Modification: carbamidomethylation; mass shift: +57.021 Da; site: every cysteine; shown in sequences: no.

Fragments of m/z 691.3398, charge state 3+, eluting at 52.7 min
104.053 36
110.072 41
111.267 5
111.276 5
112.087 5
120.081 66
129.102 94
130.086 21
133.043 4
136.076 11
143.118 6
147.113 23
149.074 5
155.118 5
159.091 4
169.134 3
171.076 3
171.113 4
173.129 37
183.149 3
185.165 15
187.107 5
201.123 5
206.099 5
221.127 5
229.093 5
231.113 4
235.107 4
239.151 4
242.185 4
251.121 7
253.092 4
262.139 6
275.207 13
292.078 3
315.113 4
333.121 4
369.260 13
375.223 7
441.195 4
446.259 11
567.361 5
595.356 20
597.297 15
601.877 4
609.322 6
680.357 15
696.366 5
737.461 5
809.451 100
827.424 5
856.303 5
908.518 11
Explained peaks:
mz,ion
147.113,y(1) +K
262.139,y(2) +D
375.223,y(3) +L
809.451,b(8)
908.518,b(9) +V
129.102,y(1)-H2O
130.086,y(1)-NH3
104.053,imm(M)
Best match: KGQVPAEVVPDPM[+15.9949]DMSLDK
Confidence: tentative, 55%
Runners-up: KGQVPAEVVPDPMDM[+15.9949]SLDK - speculative, 35%
Same sequence; the site is what is uncertain.
Protein's organism: Homo sapiens
Measured neutral mass: 2070.998 Da

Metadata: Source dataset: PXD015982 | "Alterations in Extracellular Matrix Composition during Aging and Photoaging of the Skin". The biological material was derived from Homo sapiens. Conditions of this sample: material: skin, inner arm (sun-protected); extract: cellular fraction (NaCl/CHAPS). Digestion enzyme: trypsin. MS used: LTQ Orbitrap Velos.